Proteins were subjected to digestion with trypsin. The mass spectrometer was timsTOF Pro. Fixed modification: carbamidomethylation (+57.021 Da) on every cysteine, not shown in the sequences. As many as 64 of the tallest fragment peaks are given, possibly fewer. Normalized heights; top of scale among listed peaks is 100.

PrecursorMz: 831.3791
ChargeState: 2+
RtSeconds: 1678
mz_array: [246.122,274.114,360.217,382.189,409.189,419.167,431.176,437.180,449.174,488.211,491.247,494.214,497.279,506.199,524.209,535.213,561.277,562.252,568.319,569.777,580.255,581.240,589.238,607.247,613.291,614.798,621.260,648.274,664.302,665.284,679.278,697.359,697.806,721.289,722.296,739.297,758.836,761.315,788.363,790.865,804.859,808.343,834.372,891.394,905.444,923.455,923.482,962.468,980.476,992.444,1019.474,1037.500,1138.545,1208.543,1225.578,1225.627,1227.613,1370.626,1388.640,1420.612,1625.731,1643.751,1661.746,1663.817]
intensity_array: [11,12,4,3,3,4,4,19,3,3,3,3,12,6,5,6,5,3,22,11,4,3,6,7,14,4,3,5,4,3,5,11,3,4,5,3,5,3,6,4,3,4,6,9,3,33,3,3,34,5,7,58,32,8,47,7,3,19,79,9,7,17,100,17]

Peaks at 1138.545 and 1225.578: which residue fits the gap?
Taking the difference yields 87.033, in agreement with serine (S), residue mass 87.032.

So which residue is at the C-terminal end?
Lysine, written K.

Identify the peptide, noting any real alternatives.
SWYSTGGPEEAHNVK
Chance of being right: 0.99
Next best: none in contention

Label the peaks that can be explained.
246.122 a2, 274.114 b2, 360.217 y3, 409.189 a3, 419.167 b3-H2O, 437.180 b3, 497.279 y4, 506.199 b4-H2O, 524.209 b4, 568.319 y5, 569.777 y11++, 607.247 b5-H2O, 613.291 y12++, 697.359 y6, 721.289 b7-H2O, 739.297 b7, 905.444 y8-H2O, 923.455 y8, 962.468 y9-H2O, 980.476 y9, 1019.474 y10-H2O, 1037.500 y10, 1138.545 y11, 1208.543 y12-NH3, 1225.578 y12, 1370.626 y13-H2O, 1388.640 y13, 1661.746 parent

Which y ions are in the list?
y3, y4, y5, y6, y8, y9, y10, y11, y12 and y13.

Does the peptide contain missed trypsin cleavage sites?
Count: 0.

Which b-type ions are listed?
b2, b3, b4 and b7.

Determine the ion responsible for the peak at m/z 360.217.
Peak m/z 360.217 -> y3: the last 3 residues (NVK), charge 1+.